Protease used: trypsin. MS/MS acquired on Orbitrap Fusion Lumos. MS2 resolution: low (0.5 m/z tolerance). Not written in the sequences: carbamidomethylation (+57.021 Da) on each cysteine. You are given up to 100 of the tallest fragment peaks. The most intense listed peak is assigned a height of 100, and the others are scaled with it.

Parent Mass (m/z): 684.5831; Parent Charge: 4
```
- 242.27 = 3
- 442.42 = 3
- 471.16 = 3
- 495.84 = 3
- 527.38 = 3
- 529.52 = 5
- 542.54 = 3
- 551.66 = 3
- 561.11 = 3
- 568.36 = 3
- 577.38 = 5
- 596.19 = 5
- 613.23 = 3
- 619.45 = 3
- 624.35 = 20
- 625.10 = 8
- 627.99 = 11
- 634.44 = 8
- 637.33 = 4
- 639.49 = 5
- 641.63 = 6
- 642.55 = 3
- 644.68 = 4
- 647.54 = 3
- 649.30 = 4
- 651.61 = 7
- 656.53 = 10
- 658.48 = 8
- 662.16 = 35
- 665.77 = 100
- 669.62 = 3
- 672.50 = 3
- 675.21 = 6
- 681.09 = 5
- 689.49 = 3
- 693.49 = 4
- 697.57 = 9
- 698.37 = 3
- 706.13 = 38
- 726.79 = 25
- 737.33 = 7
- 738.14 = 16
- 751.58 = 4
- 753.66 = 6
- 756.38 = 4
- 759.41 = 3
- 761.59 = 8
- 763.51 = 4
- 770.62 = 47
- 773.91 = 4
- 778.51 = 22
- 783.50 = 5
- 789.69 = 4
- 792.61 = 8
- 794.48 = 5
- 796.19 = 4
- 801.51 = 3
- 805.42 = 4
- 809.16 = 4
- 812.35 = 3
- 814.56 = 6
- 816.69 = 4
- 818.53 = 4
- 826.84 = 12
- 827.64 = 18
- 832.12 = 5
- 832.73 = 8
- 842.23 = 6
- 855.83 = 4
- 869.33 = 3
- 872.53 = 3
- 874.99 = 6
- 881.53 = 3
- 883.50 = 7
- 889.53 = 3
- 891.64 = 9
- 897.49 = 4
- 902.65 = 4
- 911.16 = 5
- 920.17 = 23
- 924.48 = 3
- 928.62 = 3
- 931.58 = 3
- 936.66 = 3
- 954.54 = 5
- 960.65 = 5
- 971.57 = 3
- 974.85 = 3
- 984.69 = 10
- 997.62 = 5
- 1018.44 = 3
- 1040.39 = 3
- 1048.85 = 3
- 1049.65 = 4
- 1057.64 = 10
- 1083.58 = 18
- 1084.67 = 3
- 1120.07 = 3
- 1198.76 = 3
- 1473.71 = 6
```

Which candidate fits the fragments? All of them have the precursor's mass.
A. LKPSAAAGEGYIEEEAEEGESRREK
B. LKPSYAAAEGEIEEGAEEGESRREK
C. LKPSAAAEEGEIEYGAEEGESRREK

C, which is LKPSAAAEEGEIEYGAEEGESRREK.

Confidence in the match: high
Peak labels:
624.35  y11++
706.13  y12++
770.62  y13++
826.84  y14++
891.64  y15++
920.17  y16++
984.69  y17++
1120.07  y20++
242.27  b2+
568.36  b6+
639.49  b7+
897.49  b9+
954.54  b10+
1083.58  b11+
761.59  y13-H2O++